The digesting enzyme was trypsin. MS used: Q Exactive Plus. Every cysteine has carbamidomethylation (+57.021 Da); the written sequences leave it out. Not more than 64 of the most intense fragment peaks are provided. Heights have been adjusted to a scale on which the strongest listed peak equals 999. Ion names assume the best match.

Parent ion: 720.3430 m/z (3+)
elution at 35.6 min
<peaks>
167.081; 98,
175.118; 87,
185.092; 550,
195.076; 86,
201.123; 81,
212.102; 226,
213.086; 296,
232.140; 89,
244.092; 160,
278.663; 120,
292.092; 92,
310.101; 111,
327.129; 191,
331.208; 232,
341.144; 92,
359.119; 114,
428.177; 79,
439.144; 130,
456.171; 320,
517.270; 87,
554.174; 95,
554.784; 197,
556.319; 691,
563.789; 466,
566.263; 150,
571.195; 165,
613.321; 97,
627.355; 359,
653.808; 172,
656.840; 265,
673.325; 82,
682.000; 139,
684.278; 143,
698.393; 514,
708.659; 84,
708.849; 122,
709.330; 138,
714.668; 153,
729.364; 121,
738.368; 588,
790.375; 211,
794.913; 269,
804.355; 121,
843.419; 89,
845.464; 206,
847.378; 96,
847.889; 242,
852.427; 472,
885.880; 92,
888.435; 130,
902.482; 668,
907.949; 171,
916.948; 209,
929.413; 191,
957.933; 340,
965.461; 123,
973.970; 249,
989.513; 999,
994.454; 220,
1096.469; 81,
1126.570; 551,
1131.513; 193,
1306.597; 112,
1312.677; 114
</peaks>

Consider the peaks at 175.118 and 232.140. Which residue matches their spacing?
The two peaks differ by 57.022; this matches glycine (G), residue mass 57.021.

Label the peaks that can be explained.
175.12 y1+
185.09 a2+
195.08 b2-H2O+
212.10 internal PN
213.09 b2+
232.14 y2+
244.09 internal NE
278.66 y5++
310.10 b3-NH3+
327.13 b3+
341.14 internal PNE
359.12 internal NED
428.18 a4+
439.14 b4-NH3+
456.17 b4+
554.17 b5-NH3+
554.78 y11-H2O++
556.32 y5+
563.79 y11++
571.20 b5+
613.32 y12++
627.36 y6+
656.84 y13++
682.00 y19+++
684.28 b6+
698.39 y7+
714.67 parent-NH3+++
729.36 y14-H2O++
738.37 y14++
794.91 y15++
843.42 y16-H2O++
845.46 y8+
852.43 y16++
902.48 y9+
907.95 y17-H2O++
916.95 y17++
965.46 y18-NH3++
973.97 y18++
989.51 y10+
1126.57 y11+
1312.68 y13+

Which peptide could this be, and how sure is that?
DPNEDIYSVHSGFAAPNLGR
Reliability: firm